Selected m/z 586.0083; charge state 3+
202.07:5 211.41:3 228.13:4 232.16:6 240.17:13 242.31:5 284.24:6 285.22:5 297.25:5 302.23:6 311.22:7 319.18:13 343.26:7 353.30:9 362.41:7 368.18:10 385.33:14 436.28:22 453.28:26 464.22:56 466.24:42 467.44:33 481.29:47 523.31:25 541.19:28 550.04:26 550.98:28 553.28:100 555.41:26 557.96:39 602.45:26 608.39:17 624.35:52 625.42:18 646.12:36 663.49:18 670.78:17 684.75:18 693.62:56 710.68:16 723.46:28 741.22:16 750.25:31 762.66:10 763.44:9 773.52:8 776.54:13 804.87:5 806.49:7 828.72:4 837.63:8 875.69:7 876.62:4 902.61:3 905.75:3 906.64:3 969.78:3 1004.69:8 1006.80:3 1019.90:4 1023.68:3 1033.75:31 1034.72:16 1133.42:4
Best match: GTVIGIKPAPVVASFSGR (prob. 0.99)
Mods: none | Calculated mass: 1755.0043 Da | Error: -0.7 ppm | Share of listed intensity explained: 53% | Bond coverage: 10 of 17 | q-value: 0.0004
Assigned peaks: y2 (232.16) | y3 (319.18) | y4 (466.24) | y5 (553.28) | y6 (624.35) | y7 (723.46) | y7++ (362.41) | y12++ (608.39) | y14++ (693.62) | y15++ (750.25) | b9 (837.63) | b11 (1033.75) | b13++ (602.45) | b14++ (646.12) | y3-NH3 (302.23) | b3-H2O (240.17) | b6-H2O (523.31) | b12-H2O++ (557.96) | b15-H2O++ (710.68) | a4 (343.26) | y6 iso1 (625.42) | b11 iso1 (1034.72)

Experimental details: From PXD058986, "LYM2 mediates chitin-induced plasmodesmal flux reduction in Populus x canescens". Sample source (organism): Populus tremula x Populus alba. Conditions of this sample: strain: INRA 717-1B4; material: leaf; extract: chitin bead affinity pull-down, SDS-PAGE gel slice in-gel tryptic digest. Proteins were proteolysed with trypsin. Instrument = LTQ Orbitrap Velos. Low-resolution MS/MS; allow 0.5 m/z on fragment masses.